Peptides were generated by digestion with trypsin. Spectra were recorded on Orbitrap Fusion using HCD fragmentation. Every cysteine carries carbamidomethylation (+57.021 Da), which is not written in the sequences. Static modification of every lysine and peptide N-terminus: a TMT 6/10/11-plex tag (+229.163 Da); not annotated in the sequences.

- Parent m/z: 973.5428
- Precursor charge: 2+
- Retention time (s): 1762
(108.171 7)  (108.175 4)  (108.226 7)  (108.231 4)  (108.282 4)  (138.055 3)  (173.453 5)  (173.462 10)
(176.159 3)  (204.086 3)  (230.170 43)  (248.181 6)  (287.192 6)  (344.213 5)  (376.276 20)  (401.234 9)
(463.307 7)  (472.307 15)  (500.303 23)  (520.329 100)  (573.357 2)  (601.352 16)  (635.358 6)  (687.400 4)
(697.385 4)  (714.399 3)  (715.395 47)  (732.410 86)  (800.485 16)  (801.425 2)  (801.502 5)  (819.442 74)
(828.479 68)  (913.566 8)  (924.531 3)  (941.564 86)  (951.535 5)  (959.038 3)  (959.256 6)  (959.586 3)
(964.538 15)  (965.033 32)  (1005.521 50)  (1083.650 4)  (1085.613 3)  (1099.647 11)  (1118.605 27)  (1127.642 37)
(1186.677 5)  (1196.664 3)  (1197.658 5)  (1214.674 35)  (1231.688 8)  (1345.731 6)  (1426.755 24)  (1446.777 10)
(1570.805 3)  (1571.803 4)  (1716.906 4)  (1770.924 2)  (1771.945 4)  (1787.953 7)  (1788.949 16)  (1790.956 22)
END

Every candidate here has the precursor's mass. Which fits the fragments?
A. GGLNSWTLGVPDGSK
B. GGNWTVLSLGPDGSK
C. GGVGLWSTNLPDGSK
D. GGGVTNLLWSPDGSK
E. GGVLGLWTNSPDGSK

D = GGGVTNLLWSPDGSK. Matched b and y fragment ions: 10 for A, 11 for B, 12 for C, 23 for D and 12 for E.

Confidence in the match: firm
Identified fragments: 520.329 is y3, 732.410 is y5, 941.564 is b8, 819.442 is y6, 828.479 is b7, 1005.521 is y7, 715.395 is b6, 230.170 is intact tag, 1127.642 is b9, 1214.674 is b10, 965.033 is precursor-NH3++, 1118.605 is y8, 1426.755 is b12, 500.303 is b4, 376.276 is y1, 601.352 is b5, 800.485 is a7, 472.307 is a4, 964.538 is precursor-H2O++, 1099.647 is a9, 1446.777 is y11, 401.234 is b3, 913.566 is a8, 1231.688 is y9, 463.307 is y2, 1345.731 is y10, 635.358 is y4, 287.192 is b1, 1197.658 is b10-NH3, 344.213 is b2, 1186.677 is a10, 687.400 is a6, 1571.803 is b14 iso1, 697.385 is b6-H2O, 1196.664 is b10-H2O, 714.399 is y5-H2O, 924.531 is b8-NH3, 1570.805 is b14, 573.357 is a5, 801.425 is y6-H2O